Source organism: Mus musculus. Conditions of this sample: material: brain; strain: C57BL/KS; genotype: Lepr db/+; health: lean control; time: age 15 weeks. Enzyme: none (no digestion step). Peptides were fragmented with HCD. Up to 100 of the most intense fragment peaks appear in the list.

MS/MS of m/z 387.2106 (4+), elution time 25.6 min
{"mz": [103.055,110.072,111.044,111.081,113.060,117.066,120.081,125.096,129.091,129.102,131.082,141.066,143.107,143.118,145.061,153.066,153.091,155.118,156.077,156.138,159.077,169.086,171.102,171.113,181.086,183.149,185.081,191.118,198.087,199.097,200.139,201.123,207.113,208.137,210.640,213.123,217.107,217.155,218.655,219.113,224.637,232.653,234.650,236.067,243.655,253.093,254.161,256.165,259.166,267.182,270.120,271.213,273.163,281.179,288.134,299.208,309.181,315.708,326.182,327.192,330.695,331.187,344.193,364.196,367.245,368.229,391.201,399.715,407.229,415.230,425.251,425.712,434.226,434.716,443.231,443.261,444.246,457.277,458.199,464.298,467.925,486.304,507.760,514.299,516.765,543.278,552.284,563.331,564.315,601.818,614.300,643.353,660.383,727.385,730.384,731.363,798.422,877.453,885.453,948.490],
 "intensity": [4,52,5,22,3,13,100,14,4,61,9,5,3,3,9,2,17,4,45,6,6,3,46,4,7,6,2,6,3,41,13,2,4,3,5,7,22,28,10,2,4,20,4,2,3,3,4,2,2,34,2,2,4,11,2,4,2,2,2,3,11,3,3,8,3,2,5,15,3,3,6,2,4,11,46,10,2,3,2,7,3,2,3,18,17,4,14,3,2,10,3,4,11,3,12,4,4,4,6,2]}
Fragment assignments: y1+ = 156.077 | y2+ = 270.120 | y4+ = 458.199 | y5+ = 614.300 | y6+ = 727.385 | y6++ = 364.196 | y7+ = 798.422 | y7++ = 399.715 | y8+ = 885.453 | y8++ = 443.231 | y9++ = 516.765 | y10++ = 552.284 | y11++ = 601.818 | y12+++ = 444.246 | y13+++ = 467.925 | b2+ = 145.061 | b4+ = 344.193 | b5+ = 443.261 | b6+ = 514.299 | b7++ = 331.187 | y2-NH3+ = 253.093 | y7-NH3++ = 391.201 | y8-H2O++ = 434.226 | y8-NH3++ = 434.716 | y9-H2O++ = 507.760 | y10-H2O++ = 543.278 | b3-H2O+ = 198.087 | b4-H2O+ = 326.182 | b5-H2O+ = 425.251 | b7-H2O+ = 643.353 | b8-H2O+ = 730.384 | a2+ = 117.066 | a6+ = 486.304 | internal SA-CO = 131.082 | internal SA-H2O = 141.066 | internal VA-CO = 143.118 | internal SA = 159.077 | internal VA = 171.113 | internal AF-CO = 191.118 | internal AK = 200.139 | internal AF = 219.113 | internal AKV = 299.208 | Imm-H = 110.072 | Imm-F = 120.081
Best candidate: GSAKVAFSAIRSTNH - near certain, 99%
Bonds covered: 12 of 14
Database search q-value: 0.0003
Protein match: Cerebellin-1 (Cbln1, Q9R171)
Neutral mass: 1544.813 Da
Order not fixed by the main ion series: G1-S2, S12-T13